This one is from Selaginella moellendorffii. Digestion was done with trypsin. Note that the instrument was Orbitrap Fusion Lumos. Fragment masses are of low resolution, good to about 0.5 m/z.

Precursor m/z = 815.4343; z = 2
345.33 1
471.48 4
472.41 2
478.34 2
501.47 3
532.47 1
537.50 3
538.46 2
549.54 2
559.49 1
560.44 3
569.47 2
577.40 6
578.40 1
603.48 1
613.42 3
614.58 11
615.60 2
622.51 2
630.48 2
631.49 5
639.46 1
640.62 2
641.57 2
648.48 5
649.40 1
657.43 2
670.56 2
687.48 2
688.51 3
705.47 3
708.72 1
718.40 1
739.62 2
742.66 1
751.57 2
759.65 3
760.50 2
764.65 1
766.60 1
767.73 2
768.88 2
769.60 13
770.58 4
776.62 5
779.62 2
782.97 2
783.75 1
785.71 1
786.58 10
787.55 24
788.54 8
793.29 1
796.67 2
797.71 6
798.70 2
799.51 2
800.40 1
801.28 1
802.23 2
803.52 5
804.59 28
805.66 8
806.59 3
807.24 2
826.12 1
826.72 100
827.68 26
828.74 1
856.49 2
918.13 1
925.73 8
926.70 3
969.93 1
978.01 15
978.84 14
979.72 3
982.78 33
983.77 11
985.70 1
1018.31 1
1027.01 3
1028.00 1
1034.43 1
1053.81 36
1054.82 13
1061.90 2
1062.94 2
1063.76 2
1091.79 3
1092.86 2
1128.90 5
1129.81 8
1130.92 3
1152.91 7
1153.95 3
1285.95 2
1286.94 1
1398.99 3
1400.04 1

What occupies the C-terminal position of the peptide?
Arginine, symbol R.

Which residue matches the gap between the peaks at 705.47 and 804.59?
A gap of 99.12 fits valine (V), residue mass 99.07.

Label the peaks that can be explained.
b4 (478.34) | y5 (501.47) | b5-NH3 (560.44) | b5 (577.40) | b5 isotope (578.40) | y6 (614.58) | y6 isotope (615.60) | b6-NH3 (631.49) | b6 (648.48) | b6 isotope (649.40) | b7-H2O (687.48) | b7-NH3 (688.51) | b7 (705.47) | a8 (776.62) | b8-H2O (786.58) | b8-NH3 (787.55) | b8-NH3 isotope (788.54) | b8 (804.59) | b8 isotope (805.66) | y8 (826.72) | y8 isotope (827.68) | y9 (925.73) | y9 isotope (926.70) | y10 (982.78) | y10 isotope (983.77) | y11 (1053.81) | y11 isotope (1054.82) | b11 (1129.81) | b11 isotope (1130.92) | y12 (1152.91) | y12 isotope (1153.95) | b13 (1285.95) | b13 isotope (1286.94) | b14 (1398.99) | b14 isotope (1400.04)

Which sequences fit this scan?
{"FSNEVAGVPDLGVLGR": "high"}

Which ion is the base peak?
m/z 826.72, ion y8, the last 8 residues (PDLGVLGR), charge 1+.

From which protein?
Uncharacterized protein (SELMODRAFT_159119, D8SX90), residues 161 to 176 (shared; other genes: 1).

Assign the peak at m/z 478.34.
That peak, m/z 478.34, is b4: the first 4 residues (FSNE), charge 1+.